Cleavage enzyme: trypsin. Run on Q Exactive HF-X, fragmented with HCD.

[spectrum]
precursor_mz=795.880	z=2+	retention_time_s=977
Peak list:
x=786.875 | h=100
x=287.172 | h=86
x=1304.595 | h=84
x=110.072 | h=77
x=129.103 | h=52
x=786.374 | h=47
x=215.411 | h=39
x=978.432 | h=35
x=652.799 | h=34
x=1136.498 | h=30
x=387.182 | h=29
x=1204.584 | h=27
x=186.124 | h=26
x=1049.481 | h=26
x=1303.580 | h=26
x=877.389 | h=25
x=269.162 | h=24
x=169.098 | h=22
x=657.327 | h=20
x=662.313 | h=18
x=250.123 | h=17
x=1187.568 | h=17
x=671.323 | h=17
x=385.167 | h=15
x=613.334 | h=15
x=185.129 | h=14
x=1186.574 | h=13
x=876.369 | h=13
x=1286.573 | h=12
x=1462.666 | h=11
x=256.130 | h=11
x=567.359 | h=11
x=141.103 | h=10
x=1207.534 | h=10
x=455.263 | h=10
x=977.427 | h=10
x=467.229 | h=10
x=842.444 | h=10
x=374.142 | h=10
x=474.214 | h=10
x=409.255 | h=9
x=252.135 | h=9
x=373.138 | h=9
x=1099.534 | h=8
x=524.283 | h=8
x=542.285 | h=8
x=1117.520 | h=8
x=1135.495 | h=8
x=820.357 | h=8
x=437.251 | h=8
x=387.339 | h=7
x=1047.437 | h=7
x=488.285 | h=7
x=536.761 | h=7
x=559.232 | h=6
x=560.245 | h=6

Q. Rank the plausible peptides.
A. {"KGTPASATGASTSSHCK": 0.99}

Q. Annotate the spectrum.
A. 786.875 p-H2O^2, 287.172 b3, 1304.595 y14, 110.072 imm H, 129.103 y1-H2O, 978.432 y10, 652.799 y14^2, 1136.498 y12, 387.182 y3, 1204.584 b14, 186.124 b2, 1049.481 y11, 877.389 y9, 269.162 b3-H2O, 169.098 b2-NH3, 662.313 b15-H2O^2, 250.123 y2, 1187.568 b14-NH3, 671.323 b15^2, 613.334 b7, 1186.574 b14-H2O, 1286.573 y14-H2O, 1462.666 y16, 256.130 GTP internal, 1207.534 y13, 455.263 b5, 842.444 b10, 474.214 y4, 1099.534 b13-H2O, 524.283 b6-H2O, 820.357 y8, 437.251 b5-H2O, 560.245 y12-NH3^2